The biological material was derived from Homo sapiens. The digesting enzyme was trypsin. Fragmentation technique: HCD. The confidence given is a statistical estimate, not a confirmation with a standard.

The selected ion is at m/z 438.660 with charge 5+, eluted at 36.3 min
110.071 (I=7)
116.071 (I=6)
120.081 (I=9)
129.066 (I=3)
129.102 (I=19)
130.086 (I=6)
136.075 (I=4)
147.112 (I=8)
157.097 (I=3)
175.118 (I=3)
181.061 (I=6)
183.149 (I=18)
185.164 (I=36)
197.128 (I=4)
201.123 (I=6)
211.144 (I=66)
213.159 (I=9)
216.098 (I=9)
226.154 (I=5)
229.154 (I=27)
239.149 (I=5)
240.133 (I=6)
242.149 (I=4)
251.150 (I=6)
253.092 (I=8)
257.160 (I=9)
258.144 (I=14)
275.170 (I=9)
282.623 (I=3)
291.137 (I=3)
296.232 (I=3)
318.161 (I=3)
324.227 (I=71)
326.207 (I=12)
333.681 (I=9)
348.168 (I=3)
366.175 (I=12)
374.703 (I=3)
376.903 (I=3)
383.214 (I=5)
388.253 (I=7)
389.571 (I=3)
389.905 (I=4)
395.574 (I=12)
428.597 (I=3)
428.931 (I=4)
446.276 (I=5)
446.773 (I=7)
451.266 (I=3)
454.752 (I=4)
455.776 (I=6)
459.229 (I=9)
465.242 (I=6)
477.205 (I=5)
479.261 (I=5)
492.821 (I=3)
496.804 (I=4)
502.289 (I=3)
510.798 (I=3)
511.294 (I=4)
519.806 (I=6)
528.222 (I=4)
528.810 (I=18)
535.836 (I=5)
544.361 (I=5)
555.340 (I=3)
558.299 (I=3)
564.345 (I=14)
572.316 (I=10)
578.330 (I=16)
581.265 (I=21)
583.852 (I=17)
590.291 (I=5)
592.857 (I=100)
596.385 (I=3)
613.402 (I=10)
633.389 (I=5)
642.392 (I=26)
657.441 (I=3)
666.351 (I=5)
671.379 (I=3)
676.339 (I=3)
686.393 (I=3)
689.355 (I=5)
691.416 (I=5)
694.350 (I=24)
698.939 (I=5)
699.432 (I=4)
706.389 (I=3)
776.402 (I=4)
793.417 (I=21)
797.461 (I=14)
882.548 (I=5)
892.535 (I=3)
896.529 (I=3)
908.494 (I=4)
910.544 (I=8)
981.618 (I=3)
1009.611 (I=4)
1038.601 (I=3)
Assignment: SQIHDIVLVGGSTRIPKIQK (confident)
Elemental formula: C97H169N29O28
Monoisotopic mass: 2188.2692 Da
Intensity explained: 42%
Bond coverage: 12 of 19
Organism: Homo sapiens
Order taken from the database: S1-Q2, I3-D5, S12-I15, P16-K17
Peak assignments: {"110.071": "immonium H", "129.102": "y1-H2O", "130.086": "y1-NH3", "147.112": "y1", "216.098": "b2", "257.160": "y2-H2O", "258.144": "y2-NH3", "275.170": "y2", "282.623": "b5-NH3²⁺", "291.137": "b5²⁺", "366.175": "int IHD", "388.253": "y3", "395.574": "y11³⁺", "428.597": "y12³⁺", "428.931": "y12³⁺ 13C", "465.242": "int HDIV", "479.261": "int IHDI", "535.836": "y9²⁺", "555.340": "y10-H2O²⁺", "564.345": "y10²⁺", "581.265": "b5", "583.852": "y11-H2O²⁺", "592.857": "y11²⁺", "613.402": "y5", "633.389": "y12-H2O²⁺", "642.392": "y12²⁺", "666.351": "a6", "676.339": "b6-H2O", "694.350": "b6", "698.939": "y13²⁺", "793.417": "b7"}